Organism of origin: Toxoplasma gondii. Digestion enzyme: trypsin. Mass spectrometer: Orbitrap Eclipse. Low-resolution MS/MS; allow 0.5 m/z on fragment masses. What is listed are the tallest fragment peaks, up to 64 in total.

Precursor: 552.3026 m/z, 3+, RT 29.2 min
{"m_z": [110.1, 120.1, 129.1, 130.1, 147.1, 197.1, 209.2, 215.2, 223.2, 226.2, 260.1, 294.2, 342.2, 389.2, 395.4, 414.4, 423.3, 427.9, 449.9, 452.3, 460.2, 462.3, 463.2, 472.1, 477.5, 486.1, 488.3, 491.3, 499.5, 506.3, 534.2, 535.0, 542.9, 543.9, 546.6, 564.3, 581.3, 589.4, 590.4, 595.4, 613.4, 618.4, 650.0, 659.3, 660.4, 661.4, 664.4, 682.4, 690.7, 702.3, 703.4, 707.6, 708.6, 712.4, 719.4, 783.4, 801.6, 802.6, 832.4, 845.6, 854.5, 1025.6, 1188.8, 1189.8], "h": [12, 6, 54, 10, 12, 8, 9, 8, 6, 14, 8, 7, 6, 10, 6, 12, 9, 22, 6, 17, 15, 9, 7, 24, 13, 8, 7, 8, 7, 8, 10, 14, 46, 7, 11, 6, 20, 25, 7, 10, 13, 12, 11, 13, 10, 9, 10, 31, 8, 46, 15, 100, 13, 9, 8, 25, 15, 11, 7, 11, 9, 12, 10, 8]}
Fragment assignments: 707.6 = y12++, 702.3 = y6, 589.4 = y5, 472.1 = y12+++, 427.9 = b7++, 703.4 = y6 M+1, 460.2 = y4, 801.6 = y7, 659.3 = y11++, 477.5 = b8++, 613.4 = b5-NH3, 110.1 = imm(H), 1025.6 = y9, 546.6 = p-H2O+++, 1188.8 = y10, 534.2 = b9++, 854.5 = b7, 1189.8 = y10 M+1, 590.4 = y5 M+1, 342.2 = y3-NH3
Peptide matches:
- KLPQYSHVIETSPR [99%]
Modifications: none
Monoisotopic mass: 1653.8839 Da
Precursor mass error: +1.3 ppm
Explained intensity: 42%
Backbone bonds with an ion: 8 of 13
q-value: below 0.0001
From protein: Zinc finger cdgsh type protein (TGME49_260870, A0A125YKJ5)
Stretches of unproven order: K1-L2, S6-H7, T11-R14